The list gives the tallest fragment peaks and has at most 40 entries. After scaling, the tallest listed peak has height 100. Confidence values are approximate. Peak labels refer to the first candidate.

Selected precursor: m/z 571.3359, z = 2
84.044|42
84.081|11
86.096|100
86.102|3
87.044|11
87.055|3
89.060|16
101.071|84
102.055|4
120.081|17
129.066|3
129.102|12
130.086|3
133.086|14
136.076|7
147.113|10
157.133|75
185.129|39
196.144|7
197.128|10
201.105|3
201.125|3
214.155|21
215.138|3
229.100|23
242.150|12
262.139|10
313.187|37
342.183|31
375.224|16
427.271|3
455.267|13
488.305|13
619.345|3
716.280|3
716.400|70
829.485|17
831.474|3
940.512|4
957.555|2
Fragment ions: 84.04 imm. Q-NH3, 84.08 imm. K-NH3, 86.10 imm. L/I, 101.07 imm. Q, 129.10 y1-H2O+, 130.09 y1-NH3+, 147.11 y1+, 157.13 a2+, 185.13 b2+, 201.11 int(PM-CO), 214.16 int(LQ-CO), 229.10 int(PM), 242.15 int(LQ), 262.14 y2+, 313.19 b3+, 342.18 int(IPM), 375.22 y3+, 455.27 int(IPML), 488.31 y4+, 619.35 y5+, 716.40 y6+, 829.49 y7+, 940.51 y8-NH3+
Peptide candidates:
- ALQIPMLLDK (confident)
PTMs: none
Chemical formula: C52H92N12O14S
Error: -0.4 ppm
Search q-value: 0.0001
Observed mass: 1140.657 Da
Order taken from the database: A1-L2

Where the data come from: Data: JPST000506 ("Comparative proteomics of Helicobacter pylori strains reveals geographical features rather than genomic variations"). Conditions of this sample: organism: Helicobacter pylori. Proteolysis was carried out with trypsin.